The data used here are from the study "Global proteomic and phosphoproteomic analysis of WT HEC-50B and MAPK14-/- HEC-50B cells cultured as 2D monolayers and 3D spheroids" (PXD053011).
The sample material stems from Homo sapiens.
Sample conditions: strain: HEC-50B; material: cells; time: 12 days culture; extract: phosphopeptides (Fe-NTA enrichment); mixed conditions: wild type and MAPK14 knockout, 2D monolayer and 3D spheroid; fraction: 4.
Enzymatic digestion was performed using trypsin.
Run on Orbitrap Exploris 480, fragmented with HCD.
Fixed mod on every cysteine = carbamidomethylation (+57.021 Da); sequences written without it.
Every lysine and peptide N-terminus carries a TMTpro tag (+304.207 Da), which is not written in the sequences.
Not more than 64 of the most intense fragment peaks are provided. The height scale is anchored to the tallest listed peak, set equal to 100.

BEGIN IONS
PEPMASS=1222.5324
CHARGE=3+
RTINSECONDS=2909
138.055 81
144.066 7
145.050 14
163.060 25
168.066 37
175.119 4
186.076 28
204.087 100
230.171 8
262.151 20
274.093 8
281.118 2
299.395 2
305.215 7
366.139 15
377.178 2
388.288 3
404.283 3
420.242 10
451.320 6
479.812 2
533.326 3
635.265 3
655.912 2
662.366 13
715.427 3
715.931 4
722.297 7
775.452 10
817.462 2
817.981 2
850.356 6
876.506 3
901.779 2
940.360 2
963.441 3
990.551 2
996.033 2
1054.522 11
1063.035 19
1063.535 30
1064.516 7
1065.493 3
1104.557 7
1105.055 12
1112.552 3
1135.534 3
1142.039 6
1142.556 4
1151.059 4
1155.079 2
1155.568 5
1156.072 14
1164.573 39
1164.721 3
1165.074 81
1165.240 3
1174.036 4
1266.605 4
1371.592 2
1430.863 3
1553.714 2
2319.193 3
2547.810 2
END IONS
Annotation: 175.119 y1 | 262.151 y2 | 377.178 y3 | 635.265 y5 | 722.297 y6 | 850.356 y7 | 963.441 y8 | 1135.534 y10 | 420.242 b1 | 533.326 b2 | 662.366 b3 | 775.452 b4 | 876.506 b5 | 990.551 b6 | 138.055 oxonium HexNAc fragment | 144.066 oxonium HexNAc fragment | 168.066 oxonium HexNAc-2H2O | 186.076 oxonium HexNAc-H2O | 204.087 oxonium HexNAc | 366.139 oxonium HexHexNAc | 1063.035 Y0^2 | 1164.573 Y1^2 | 305.215 intact tag | 1063.535 Y0^2 13C | 1165.074 Y1^2 13C
Interpretation: DLEITN[Glycan:HexNAc2Hex7]ATLQSEEDSR, fairly confident, 90%
Mods: an N-glycan of composition HexNAc2Hex7 on N6
Elemental formula: C139[13C]7H242N24[15N]2O81
Backbone bonds with an ion: 13 of 15
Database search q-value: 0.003
Source protein: Endoplasmic reticulum aminopeptidase 2 (ERAP2, Q6P179)
Taxon: Homo sapiens
Stretches of unproven order: A7-T8